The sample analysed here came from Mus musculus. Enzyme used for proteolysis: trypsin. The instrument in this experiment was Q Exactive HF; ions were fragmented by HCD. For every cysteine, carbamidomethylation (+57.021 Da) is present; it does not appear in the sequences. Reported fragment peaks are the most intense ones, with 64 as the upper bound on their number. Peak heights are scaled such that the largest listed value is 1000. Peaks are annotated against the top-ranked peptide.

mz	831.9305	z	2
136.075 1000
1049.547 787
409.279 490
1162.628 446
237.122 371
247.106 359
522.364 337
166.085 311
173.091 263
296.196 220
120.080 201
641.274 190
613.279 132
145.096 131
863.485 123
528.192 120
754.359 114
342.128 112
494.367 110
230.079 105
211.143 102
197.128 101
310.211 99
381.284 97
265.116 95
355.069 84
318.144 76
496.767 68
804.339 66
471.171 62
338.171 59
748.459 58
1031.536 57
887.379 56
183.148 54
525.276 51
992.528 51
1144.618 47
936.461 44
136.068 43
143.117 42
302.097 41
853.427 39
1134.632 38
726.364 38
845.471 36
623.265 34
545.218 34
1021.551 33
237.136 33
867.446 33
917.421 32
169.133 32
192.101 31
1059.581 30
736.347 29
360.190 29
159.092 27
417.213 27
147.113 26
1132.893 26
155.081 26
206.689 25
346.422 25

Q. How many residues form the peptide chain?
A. The peptide is 15 residues long.

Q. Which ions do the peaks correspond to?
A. 120.080 imm. F, 136.075 imm. Y, 145.096 int. TA-CO, 155.081 int. TA-H2O, 166.085 y1, 169.133 int. PV-CO, 173.091 int. TA, 183.148 a2, 197.128 int. PV, 211.143 b2, 237.122 y2, 247.106 int. YT-H2O, 265.116 int. YT, 296.196 int. PVV, 302.097 int. DEG, 310.211 b3, 338.171 y3, 342.128 int. PED, 381.284 a4, 409.279 b4, 471.171 int. PEDE, 494.367 a5, 522.364 b5, 528.192 int. PEDEG, 641.274 int. PEDEGI, 748.459 b7, 845.471 b8-H2O, 863.485 b8, 992.528 b9, 1021.551 a10, 1031.536 b10-H2O, 1049.547 b10, 1134.632 a11, 1144.618 b11-H2O, 1162.628 b11

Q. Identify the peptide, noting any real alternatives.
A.
1. IPVVLPEDEGIYTAF 0.99

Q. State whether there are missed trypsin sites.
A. Missed sites: 0.

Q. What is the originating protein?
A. Titin (Ttn, A2ASS6), residues 1353 to 1367.

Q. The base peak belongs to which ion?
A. At m/z 136.075: imm. Y, corresponding to the immonium ion of tyrosine.

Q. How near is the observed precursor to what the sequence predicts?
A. From the calculated m/z, 831.9349, an error of -5.3 ppm follows.